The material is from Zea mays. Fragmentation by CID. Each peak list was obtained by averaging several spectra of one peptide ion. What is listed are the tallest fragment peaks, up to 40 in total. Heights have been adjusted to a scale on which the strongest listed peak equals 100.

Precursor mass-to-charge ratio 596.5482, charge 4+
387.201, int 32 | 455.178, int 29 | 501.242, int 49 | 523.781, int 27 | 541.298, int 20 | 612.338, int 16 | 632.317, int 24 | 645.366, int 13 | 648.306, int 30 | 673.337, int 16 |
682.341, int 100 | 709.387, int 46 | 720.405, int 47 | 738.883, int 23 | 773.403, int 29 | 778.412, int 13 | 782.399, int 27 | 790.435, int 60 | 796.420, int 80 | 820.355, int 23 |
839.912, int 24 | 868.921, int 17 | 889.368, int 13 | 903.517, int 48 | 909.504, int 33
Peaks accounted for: 387.201 is b3, 455.178 is int TTDH, 501.242 is b4, 523.781 is y10++, 541.298 is y5, 612.338 is y6, 648.306 is b5, 673.337 is y13-H2O++, 682.341 is y13++, 709.387 is y7, 738.883 is y14++, 778.412 is y8-H2O, 782.399 is y15++, 796.420 is y8, 820.355 is b7, 839.912 is y16++, 889.368 is b8-H2O, 909.504 is y9
Peptide call: C[Carbamidomethyl]LLNFGDSITTDHISPAGSIHK, probability 99%
Modifications: carbamidomethylation on C1 | Formula: C103H163N29O34S | Order taken from the database: C1-L3, T10-D12, G18-K22